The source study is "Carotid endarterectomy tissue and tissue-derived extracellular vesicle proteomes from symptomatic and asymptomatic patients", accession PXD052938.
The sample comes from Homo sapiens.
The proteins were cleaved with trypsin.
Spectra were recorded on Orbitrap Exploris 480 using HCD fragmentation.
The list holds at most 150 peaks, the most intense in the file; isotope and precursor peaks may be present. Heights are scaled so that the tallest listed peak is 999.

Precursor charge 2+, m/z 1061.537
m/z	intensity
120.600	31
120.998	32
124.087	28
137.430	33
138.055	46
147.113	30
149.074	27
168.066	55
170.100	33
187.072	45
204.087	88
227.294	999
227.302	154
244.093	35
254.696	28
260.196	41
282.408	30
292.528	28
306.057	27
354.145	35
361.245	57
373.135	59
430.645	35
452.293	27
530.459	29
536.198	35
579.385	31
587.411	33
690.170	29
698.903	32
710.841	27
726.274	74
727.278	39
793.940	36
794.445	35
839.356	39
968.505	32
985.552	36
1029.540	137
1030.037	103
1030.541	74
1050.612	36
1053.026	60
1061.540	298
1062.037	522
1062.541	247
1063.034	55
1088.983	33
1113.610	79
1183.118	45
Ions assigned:
- 147.113: y1
- 187.072: b2
- 244.093: b3
- 260.196: y2
- 361.245: y3
- 373.135: b4
- 536.198: b5
- 587.411: y5
- 698.903: y12²⁺
- 726.274: b6
- 727.278: b6 M+1
- 793.940: y13²⁺
- 794.445: y13²⁺ M+1
- 839.356: b7
- 968.505: y16²⁺
- 985.552: y8
- 1029.540: precursor-CH4SO²⁺
- 1030.037: precursor-CH4SO²⁺ M+1
- 1030.541: precursor-CH4SO²⁺ M+2
- 1053.026: precursor-NH3²⁺
- 1061.540: precursor²⁺
- 1062.037: precursor²⁺ M+1
- 1062.541: precursor²⁺ M+2
- 1063.034: precursor²⁺ M+3
- 1113.610: y9
Peptide candidates:
1. ADGEYW(kyn)LGLQNM(ox)HLLTLK (0.85)
2. anything else (0.15)
Modifications: oxidation to kynurenine on W6 and oxidation on M12; Calculated mass: 2121.0565 Da; Observed mass: 2121.059 Da